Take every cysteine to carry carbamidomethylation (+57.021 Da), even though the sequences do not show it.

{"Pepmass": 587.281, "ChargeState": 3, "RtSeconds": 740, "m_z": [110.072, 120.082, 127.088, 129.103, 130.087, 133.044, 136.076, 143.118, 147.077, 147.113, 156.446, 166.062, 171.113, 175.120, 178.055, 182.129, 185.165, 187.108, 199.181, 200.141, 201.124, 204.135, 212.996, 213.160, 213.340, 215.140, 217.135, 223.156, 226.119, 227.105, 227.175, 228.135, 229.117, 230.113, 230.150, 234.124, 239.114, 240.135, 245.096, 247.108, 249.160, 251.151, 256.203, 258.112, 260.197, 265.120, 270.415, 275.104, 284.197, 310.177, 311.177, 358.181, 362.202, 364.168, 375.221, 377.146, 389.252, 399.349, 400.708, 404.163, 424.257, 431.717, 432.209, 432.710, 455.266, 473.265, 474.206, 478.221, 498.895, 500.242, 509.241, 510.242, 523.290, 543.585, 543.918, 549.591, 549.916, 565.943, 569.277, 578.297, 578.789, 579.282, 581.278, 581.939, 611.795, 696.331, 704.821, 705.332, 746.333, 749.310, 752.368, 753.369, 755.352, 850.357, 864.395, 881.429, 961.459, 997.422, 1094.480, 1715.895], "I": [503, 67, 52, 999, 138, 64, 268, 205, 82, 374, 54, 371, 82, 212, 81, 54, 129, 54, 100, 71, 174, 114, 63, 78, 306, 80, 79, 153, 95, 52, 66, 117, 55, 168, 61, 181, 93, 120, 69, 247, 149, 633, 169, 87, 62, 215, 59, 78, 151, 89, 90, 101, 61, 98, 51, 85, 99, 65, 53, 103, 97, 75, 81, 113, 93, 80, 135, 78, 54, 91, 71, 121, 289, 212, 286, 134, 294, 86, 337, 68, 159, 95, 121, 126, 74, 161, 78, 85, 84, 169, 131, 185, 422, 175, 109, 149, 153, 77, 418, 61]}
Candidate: IHTGEKPFPCTQCGK (about even, 45%); IHTGEKPFTCPQCGK (about even, 45%)
More than one peptide fits the precursor and some of the fragments.
Observed mass: 1758.821 Da
Marked peaks (first sequence): {"129.10": "y1-H2O", "251.15": "b2", "110.07": "imm. H", "755.35": "y13 2+", "1094.48": "y9", "147.11": "y1", "850.36": "y7", "223.16": "a2", "130.09": "y1-NH3", "549.59": "y14 3+", "581.28": "prec-H2O 3+", "204.14": "y2", "364.17": "y3", "746.33": "y13-H2O 2+", "704.82": "y12 2+", "997.42": "y8", "611.80": "y10 2+", "120.08": "imm. F", "133.04": "imm. C(cam)", "187.11": "y2-NH3"}

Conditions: This one is from Danio rerio. Recorded for this sample: material: gastrointestinal tract. Digestion was done with trypsin. Instrument: Q Exactive HF; fragmentation: HCD.